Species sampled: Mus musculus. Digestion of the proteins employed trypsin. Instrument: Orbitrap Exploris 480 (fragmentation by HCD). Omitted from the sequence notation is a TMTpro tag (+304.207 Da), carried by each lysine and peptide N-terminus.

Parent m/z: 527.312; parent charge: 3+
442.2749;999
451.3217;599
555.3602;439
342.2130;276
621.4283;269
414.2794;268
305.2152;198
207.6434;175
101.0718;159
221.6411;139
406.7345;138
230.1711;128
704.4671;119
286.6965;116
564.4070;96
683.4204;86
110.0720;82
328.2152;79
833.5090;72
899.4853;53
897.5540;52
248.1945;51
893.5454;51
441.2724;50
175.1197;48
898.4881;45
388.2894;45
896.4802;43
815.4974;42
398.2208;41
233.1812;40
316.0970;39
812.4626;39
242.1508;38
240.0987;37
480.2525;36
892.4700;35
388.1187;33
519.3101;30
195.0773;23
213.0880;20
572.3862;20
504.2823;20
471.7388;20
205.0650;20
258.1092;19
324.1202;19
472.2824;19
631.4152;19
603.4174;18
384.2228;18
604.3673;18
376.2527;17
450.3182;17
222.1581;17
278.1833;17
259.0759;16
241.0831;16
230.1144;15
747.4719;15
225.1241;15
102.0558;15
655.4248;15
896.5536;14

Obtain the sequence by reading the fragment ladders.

The uncharged mass of the precursor at m/z 527.312 (3+) is 1578.914 Da.

y ions: C-terminus first, starting mass water plus a proton (19.018):
y1 451.3217: +432.3039 = K(+304.21)
y2 564.4070: +113.0853 = L/I
y3 621.4283: +57.0213 = G
Last y ion to MH+: 958.49 = a gap (residues unknown)

Take a proton (1.007) as the start and read the b series from the N-terminus:
b1 442.2749: +441.2676 = H with the terminal +304.21
b2 555.3602: +113.0853 = L/I
b3 683.4204: +128.0602 = Q
b4 812.4626: +129.0422 = E

Between the cleavages of b 812.4626 and y 621.4283, by the precursor mass: 147.04 = M(+15.99)

The match is HLQEM[Oxidation]GLK (calculated mass 1578.905 Da). Caveat: nothing in these steps tells L from I.

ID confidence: 0.99
Fragment assignments: Q immonium 101.0718, E immonium 102.0558, H immonium 110.0720, int M[Oxidation]G 205.0650, b1^2 221.6411, int QE-CO 230.1144, int QE-H2O 240.0987, int LQ 242.1508, int QE 258.1092, b2^2 278.1833, tag ion 305.2152, b3^2 342.2130, b4-NH3^2 398.2208, b4^2 406.7345, a1 414.2794, b1 442.2749, y1 451.3217, b5-NH3^2 471.7388, b5^2 480.2525, y6-H2O^2 504.2823, b2 555.3602, y2 564.4070, y3-H2O 603.4174, y3 621.4283, a3 655.4248, b3 683.4204, y4-CH4SO 704.4671, b4 812.4626, y5-CH4SO 833.5090